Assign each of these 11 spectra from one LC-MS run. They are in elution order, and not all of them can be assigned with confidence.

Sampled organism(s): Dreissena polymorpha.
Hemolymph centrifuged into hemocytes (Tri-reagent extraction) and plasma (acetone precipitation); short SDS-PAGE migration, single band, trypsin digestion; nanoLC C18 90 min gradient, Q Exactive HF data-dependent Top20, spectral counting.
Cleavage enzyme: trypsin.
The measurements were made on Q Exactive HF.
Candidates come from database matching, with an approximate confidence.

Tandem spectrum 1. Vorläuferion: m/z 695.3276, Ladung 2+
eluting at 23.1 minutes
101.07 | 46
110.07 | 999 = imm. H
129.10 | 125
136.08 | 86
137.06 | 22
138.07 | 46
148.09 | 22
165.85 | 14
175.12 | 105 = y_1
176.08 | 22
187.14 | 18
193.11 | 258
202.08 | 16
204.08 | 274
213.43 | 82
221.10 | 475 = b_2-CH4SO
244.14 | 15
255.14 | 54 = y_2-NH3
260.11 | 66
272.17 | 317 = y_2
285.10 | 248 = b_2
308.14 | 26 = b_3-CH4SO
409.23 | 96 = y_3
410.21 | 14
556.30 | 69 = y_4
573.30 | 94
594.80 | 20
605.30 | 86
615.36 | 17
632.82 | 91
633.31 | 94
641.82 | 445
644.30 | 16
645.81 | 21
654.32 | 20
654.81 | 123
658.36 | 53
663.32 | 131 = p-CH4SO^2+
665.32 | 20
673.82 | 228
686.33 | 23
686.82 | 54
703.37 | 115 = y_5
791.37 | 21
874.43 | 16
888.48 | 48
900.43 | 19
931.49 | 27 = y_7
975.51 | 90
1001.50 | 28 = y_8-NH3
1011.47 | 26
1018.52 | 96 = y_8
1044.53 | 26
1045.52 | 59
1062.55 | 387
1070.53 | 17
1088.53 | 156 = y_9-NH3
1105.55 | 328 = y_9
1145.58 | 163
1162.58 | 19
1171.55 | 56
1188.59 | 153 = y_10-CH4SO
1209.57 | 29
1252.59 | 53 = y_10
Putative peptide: HM(ox)SSGK(carb)FFHPR [70%]; (carb)-HM(ox)SSGKFFHPR [5%]
Positional isomers that this scan does not fully resolve.

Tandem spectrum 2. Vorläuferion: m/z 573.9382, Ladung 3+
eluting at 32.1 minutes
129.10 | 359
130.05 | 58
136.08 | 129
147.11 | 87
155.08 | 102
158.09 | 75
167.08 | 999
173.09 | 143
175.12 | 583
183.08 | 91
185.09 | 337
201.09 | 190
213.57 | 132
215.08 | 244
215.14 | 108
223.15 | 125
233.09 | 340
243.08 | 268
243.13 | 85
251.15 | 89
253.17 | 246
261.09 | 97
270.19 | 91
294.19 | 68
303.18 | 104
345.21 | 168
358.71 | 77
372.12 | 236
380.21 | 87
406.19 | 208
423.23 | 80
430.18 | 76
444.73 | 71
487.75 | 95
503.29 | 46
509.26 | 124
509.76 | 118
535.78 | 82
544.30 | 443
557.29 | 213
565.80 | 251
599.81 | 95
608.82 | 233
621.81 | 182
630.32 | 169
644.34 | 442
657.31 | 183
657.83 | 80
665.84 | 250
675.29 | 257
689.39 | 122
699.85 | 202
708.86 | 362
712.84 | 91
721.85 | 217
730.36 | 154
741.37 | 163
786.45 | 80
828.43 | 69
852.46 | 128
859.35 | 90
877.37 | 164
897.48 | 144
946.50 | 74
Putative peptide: none found

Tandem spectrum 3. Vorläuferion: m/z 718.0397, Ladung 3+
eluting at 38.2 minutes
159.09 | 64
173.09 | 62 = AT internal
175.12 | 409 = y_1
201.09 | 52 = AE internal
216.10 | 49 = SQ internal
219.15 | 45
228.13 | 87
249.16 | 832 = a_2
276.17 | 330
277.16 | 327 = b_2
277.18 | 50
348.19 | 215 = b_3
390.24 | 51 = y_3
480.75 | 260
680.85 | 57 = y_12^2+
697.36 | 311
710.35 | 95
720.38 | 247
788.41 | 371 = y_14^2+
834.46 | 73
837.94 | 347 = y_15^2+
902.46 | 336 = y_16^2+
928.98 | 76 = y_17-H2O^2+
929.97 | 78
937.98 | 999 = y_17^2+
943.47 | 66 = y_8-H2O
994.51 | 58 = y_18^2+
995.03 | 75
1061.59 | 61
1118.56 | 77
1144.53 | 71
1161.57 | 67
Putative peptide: YLAEVSQATARDEVVEKSR with an M+1 precursor [90%]
Backbone bonds with an ion: 8 of 18; Order taken from the database: S6-Q7, A8-E16, K17-S18

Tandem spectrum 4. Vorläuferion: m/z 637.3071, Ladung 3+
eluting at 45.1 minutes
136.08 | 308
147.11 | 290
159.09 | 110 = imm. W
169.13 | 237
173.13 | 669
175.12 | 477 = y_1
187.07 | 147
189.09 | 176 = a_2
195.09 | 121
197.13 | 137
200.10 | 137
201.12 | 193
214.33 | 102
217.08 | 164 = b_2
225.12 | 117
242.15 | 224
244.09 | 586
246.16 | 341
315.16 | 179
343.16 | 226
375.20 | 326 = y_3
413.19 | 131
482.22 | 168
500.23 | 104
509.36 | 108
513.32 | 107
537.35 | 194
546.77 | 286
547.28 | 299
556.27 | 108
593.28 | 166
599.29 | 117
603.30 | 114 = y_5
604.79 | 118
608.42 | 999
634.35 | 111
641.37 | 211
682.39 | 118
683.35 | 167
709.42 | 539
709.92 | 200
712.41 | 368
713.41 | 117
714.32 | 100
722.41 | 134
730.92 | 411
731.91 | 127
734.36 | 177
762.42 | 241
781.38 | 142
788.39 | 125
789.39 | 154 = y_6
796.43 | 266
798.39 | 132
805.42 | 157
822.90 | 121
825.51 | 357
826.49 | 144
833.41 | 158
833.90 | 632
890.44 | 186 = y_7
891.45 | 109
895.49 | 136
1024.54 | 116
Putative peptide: SETEVQSEKTWLDAER with an M+2 precursor [80%]

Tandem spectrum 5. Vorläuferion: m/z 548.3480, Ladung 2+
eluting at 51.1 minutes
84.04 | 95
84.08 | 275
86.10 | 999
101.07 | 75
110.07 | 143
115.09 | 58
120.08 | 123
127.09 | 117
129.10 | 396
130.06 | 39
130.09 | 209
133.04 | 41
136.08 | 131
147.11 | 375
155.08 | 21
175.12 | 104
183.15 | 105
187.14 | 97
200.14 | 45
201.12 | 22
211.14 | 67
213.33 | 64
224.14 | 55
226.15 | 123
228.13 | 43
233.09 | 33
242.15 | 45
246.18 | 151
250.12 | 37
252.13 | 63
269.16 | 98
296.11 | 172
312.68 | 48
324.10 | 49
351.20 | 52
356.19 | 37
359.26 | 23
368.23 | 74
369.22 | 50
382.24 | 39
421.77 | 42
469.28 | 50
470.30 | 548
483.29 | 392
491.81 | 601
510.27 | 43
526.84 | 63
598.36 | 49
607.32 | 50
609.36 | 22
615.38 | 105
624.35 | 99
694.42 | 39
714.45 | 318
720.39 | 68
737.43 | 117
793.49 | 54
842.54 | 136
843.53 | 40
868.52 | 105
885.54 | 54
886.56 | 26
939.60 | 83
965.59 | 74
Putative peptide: none found

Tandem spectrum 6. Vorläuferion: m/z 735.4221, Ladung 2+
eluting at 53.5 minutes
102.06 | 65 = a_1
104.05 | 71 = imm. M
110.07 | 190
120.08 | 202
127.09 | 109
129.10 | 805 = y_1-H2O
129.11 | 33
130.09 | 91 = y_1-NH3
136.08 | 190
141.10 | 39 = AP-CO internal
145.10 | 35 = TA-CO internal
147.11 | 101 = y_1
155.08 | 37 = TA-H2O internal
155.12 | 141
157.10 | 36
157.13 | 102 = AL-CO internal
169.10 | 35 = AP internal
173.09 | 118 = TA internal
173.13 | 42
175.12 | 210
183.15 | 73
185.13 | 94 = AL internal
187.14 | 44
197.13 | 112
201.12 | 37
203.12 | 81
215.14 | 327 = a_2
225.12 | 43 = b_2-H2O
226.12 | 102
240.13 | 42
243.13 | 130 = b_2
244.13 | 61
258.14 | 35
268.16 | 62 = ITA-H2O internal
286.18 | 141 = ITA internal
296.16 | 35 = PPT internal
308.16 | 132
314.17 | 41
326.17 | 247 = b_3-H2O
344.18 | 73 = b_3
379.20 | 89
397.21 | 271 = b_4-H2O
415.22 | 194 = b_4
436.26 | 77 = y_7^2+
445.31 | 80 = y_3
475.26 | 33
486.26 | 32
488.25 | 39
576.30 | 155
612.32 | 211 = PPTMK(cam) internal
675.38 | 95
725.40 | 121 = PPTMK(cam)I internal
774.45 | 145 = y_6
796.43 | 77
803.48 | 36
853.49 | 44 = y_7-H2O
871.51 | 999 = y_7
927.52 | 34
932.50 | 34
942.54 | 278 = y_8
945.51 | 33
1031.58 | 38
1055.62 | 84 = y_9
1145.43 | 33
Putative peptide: EITALAPPTMK(cam)IK [70%]

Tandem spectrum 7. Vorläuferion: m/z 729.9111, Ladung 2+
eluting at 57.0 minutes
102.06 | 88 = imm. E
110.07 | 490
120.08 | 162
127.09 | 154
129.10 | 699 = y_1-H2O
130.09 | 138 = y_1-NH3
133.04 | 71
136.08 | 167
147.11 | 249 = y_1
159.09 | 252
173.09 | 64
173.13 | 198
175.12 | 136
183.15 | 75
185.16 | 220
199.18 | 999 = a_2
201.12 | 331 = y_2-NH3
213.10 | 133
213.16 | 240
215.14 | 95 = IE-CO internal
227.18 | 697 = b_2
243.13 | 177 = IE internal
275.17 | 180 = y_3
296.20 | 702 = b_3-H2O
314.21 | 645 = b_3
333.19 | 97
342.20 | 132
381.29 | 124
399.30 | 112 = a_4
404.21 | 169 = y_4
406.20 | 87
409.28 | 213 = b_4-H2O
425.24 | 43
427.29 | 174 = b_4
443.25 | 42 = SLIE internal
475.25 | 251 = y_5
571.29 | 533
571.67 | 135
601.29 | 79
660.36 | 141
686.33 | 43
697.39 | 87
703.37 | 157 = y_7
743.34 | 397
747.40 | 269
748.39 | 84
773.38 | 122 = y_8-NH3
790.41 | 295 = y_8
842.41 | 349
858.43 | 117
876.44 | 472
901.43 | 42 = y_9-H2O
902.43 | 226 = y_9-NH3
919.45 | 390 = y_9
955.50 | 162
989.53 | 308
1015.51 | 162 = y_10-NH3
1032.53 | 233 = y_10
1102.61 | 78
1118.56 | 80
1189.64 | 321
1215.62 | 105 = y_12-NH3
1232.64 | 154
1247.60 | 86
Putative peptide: ILSLIESGK(carb)AEGAK [90%]
Backbone bonds with an ion: 10 of 13; Order taken from the database: G8-K9, G12-A13

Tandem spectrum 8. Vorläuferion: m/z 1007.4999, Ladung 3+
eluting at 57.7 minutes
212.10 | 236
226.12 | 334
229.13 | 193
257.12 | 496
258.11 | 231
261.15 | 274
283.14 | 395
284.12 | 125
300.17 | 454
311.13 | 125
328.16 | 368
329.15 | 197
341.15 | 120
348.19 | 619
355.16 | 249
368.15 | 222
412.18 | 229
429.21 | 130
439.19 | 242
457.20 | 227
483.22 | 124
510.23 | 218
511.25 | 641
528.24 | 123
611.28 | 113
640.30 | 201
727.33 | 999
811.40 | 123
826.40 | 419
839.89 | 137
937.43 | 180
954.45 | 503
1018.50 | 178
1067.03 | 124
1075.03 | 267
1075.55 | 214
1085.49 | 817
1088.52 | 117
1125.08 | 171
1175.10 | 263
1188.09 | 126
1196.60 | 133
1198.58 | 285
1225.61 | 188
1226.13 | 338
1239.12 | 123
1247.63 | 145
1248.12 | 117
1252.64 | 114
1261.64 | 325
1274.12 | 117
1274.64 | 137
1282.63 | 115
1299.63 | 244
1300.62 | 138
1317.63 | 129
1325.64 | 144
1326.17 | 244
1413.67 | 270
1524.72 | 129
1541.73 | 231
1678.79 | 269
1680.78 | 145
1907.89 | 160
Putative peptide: no reliable match

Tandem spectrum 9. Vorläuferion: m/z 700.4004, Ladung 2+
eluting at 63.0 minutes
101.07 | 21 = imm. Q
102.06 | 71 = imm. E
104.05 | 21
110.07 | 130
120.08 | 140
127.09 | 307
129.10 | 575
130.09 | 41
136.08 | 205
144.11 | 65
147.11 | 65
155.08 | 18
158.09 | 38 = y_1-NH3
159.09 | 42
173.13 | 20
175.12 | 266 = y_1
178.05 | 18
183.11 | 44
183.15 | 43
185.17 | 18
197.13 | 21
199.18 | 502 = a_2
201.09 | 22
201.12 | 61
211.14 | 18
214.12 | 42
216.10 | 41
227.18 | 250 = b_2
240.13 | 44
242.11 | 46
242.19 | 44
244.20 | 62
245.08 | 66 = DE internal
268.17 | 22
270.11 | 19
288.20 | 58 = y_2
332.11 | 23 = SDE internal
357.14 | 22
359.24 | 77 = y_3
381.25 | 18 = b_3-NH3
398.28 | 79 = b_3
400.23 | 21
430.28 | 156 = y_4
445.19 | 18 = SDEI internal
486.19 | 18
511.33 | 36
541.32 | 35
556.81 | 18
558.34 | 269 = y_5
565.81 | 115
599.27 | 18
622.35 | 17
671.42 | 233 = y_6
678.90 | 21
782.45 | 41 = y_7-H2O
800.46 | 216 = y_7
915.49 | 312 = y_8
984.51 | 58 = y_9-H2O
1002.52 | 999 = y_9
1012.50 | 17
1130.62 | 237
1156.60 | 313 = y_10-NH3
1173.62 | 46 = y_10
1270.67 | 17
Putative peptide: LLK(carb)SDEIQAALR [85%]
Backbone bonds with an ion: 10 of 11; Order taken from the database: none

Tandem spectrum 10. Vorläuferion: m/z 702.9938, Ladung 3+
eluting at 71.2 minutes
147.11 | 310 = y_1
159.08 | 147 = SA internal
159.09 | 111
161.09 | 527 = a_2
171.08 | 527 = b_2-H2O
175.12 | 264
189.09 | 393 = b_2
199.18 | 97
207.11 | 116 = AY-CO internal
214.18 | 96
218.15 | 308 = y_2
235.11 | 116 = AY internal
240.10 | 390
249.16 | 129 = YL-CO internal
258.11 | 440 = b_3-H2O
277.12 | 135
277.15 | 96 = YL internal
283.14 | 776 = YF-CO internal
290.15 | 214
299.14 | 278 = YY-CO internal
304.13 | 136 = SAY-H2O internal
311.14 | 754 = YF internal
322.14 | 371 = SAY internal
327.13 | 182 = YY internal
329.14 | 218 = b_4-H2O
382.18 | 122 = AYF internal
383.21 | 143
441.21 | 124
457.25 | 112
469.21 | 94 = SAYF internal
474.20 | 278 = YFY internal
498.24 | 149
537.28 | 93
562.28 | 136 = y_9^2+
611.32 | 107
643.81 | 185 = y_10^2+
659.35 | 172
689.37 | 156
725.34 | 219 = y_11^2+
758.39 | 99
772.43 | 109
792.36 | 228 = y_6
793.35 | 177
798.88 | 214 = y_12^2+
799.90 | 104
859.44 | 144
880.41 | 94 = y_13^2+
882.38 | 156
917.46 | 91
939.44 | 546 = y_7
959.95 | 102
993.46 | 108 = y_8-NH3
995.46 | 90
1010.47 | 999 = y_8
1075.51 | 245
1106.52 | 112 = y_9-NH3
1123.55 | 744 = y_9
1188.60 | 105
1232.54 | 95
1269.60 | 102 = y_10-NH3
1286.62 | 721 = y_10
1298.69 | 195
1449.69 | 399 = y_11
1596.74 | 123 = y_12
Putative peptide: STSAYFYYLAFC(cam)REEAK with an M+1 precursor [99%]
Backbone bonds with an ion: 11 of 16; Order taken from the database: S1-T2, S3-A4, C12-E15

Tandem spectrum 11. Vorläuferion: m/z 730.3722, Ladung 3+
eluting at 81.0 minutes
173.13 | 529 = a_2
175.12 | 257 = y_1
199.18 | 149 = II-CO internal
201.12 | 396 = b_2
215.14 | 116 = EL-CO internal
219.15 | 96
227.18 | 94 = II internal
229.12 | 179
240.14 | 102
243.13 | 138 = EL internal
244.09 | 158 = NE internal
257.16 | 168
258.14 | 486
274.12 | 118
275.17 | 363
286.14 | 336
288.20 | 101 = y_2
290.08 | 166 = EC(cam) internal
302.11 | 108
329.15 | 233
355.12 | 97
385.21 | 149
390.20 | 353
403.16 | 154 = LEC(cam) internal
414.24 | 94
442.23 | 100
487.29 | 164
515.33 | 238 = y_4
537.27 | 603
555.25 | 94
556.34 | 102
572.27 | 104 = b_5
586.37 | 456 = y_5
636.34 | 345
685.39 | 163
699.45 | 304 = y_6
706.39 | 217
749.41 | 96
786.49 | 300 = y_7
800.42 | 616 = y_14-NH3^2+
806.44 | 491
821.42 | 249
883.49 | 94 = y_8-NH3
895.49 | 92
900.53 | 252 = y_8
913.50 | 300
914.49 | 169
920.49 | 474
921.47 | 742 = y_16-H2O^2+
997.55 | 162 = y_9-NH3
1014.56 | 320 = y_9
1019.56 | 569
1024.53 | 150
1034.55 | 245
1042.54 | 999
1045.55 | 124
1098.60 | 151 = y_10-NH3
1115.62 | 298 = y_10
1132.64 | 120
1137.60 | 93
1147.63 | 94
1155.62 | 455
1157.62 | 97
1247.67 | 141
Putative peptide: SIQNELEC(cam)VTNNSLANIIR with an M+1 precursor [98%]
Backbone bonds with an ion: 11 of 18; Order taken from the database: S1-I2, Q3-E5, L6-V9, N16-I17